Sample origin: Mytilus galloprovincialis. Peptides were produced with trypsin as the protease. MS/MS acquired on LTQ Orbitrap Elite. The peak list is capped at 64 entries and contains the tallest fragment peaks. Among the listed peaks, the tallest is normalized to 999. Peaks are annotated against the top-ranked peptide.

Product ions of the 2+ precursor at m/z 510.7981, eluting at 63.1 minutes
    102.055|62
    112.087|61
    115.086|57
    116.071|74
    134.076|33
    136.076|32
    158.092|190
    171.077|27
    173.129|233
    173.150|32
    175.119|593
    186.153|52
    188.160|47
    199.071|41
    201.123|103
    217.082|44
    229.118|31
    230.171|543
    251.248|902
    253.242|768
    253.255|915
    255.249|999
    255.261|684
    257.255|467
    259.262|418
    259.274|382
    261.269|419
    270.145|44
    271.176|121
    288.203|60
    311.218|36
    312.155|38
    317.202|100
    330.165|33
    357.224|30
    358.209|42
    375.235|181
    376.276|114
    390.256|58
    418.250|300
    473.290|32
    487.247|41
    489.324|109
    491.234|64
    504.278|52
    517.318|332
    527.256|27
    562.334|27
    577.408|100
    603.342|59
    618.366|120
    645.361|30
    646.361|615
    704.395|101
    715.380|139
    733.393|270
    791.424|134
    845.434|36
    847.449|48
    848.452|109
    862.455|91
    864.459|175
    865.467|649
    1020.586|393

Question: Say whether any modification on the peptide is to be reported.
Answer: Yes. Mods: a TMT 6/10/11-plex tag on the N-terminus.

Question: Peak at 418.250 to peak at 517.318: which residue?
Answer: The difference is 99.068, which corresponds to valine (V), residue mass 99.068.

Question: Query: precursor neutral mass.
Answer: In daltons, 1019.582, from (m/z − 1.00728) × 2.

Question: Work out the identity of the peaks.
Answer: [(175.12, "y1"), (288.20, "y2"), (375.24, "y3"), (504.28, "y4"), (603.34, "y5"), (704.40, "y6"), (317.20, "b1"), (418.25, "b2"), (517.32, "b3"), (646.36, "b4"), (733.39, "b5"), (158.09, "y1-NH3"), (271.18, "y2-NH3"), (357.22, "y3-H2O"), (358.21, "y3-NH3"), (487.25, "y4-NH3"), (715.38, "b5-H2O"), (390.26, "a2"), (489.32, "a3"), (618.37, "a4"), (1020.59, "p"), (312.16, "TVE-H2O internal"), (330.17, "TVE internal"), (102.06, "immonium E"), (112.09, "immonium R-NH3"), (230.17, "whole tag")]

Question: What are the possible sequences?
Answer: [TMT6plex]-STVESLR [0.98]

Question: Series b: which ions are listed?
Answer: b1, b2, b3, b4 and b5.

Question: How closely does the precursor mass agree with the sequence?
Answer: Theoretical m/z 510.7980; mass error +0.2 ppm.

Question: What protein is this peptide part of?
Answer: VWFD domain-containing protein (MGAL_10B075027, A0A8B6DL53), residues 795 to 801 (other genes whose proteins hold it: 1).